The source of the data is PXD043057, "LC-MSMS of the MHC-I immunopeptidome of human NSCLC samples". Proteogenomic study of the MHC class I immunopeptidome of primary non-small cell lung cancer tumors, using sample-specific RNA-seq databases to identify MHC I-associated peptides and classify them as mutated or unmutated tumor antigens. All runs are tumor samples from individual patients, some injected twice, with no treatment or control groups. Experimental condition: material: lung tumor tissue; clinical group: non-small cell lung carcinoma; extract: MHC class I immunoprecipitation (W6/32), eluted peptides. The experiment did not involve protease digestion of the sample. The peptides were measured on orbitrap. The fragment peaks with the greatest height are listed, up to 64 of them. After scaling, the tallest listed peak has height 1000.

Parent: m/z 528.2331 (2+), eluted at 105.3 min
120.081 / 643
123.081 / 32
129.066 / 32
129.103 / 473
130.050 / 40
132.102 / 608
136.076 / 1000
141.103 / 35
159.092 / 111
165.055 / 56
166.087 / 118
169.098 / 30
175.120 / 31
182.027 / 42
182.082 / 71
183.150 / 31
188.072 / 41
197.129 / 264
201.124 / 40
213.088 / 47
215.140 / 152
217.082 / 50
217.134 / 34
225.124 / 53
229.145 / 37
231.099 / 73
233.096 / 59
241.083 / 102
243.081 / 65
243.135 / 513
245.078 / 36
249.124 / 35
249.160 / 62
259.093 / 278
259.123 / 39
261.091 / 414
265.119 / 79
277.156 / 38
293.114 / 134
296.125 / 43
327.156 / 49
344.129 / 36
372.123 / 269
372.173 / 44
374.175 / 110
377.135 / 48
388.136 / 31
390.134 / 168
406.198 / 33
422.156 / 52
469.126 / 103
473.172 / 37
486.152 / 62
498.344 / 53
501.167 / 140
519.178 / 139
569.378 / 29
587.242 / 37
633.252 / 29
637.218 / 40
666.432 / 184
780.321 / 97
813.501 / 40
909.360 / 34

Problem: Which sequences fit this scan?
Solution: {"EEMELYEL": "95%"}

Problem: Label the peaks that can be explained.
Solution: {"Imm-Y": 136.08, "y1": 132.10, "y2-H2O": 243.14, "internal EM": 261.09, "b2": 259.09, "b3-H2O": 372.12, "b3": 390.13, "b4-H2O": 501.17, "b4": 519.18, "internal YE": 293.11, "internal MEL": 374.18, "b2-H2O": 241.08, "internal YE-CO": 265.12, "a2": 231.10, "internal EM-H2O": 243.08, "internal LY-CO": 249.16, "internal EM-CO": 233.10, "internal LY": 277.16, "y3-H2O": 406.20}

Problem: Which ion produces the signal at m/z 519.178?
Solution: That peak, m/z 519.178, is b4: the first 4 residues (EEME), charge 1+.

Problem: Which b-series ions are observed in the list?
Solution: b2, b3 and b4.

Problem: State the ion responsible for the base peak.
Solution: That's Imm-Y at m/z 136.076, in other words the immonium ion of tyrosine.